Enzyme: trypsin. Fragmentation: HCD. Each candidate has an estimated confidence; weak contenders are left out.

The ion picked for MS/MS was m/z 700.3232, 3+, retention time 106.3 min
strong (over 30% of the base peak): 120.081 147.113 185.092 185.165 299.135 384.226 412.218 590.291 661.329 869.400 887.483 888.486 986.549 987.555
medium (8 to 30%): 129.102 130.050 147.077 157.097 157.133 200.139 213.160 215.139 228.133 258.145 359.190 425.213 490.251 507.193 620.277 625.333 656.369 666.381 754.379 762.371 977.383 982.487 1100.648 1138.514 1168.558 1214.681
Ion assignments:
425.213 → y3
625.333 → y5
754.379 → y6
869.400 → y7
982.487 → y8
1168.558 → y10
130.050 → b1
Proposed peptides:
- (ac)-SSNNSGLSAAGEIDESLYSR (prob. 0.90)
PTMs: acetylation on the N-terminus
Bonds covered: 7 of 19
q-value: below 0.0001
Observed mass: 2097.948 Da
Residues the ladder does not order: S2-A10, G11-E12, S16-L17, Y18-R20